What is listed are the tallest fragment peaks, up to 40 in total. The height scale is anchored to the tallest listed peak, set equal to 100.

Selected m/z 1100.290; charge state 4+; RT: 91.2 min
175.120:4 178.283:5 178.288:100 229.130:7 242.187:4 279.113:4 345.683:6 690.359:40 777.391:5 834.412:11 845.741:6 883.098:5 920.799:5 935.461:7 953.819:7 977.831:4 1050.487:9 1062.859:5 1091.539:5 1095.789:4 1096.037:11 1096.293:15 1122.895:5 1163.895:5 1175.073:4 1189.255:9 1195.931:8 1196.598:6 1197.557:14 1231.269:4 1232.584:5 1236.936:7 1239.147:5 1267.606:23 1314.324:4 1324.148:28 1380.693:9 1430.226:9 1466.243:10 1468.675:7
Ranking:
* EAEHQAFLDWLLETAQTHQVDAIIVAGDVFDTGSPPSYAR, 90%
Molecular formula: C197H293N51O64; Monoisotopic mass: 4397.1240 Da; Matched intensity: 56%; Cleavages seen: 13 of 39; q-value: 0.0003; Protein match: Nuclease SbcCD subunit D (sbcD, P0AG77); Position in protein: 21-60; Species: Escherichia coli; Neutral mass: 4397.131 Da; Residues whose order the peaks leave open: E1-F7, L8-A22, G27-V29, P35-A39
Fragment ions:
175.120 4 y1
178.283 5 none
178.288 100 none
229.130 7 y2-NH3
242.187 4 none
279.113 4 none
345.683 6 y6^2+
690.359 40 y6
777.391 5 y7
834.412 11 y8
845.741 6 none
883.098 5 b23^3+
920.799 5 b24^3+
935.461 7 y9
953.819 7 b25^3+
977.831 4 none
1050.487 9 y10
1062.859 5 none
1091.539 5 none
1095.789 4 precursor-H2O^4+
1096.037 11 precursor-NH3^4+
1096.293 15 precursor-NH3^4+ isotope
1122.895 5 none
1163.895 5 none
1175.073 4 none
1189.255 9 none
1195.931 8 y33^3+
1196.598 6 none
1197.557 14 y11
1231.269 4 none
1232.584 5 none
1236.936 7 b34^3+
1239.147 5 none
1267.606 23 b22^2+
1314.324 4 none
1324.148 28 b23^2+
1380.693 9 b24^2+
1430.226 9 b25^2+
1466.243 10 none
1468.675 7 y14

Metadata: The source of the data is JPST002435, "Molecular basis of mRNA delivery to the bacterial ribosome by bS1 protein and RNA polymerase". The sample under study is from Escherichia coli. The study examines how the 30S ribosomal subunit is recruited to mRNAs by ribosomal protein bS1 and RNA polymerase, combining cryo-EM, single-molecule fluorescence and whole-cell cross-linking mass spectrometry. These runs are peptide size-exclusion fractions of one cross-linked E. coli sample enriched by RNA polymerase (RpoB) pull-down, each injected once or twice. The sample: fraction: peptide SEC fraction 5. Protein cleavage by trypsin. Instrument and fragmentation method: Orbitrap Fusion Lumos, HCD.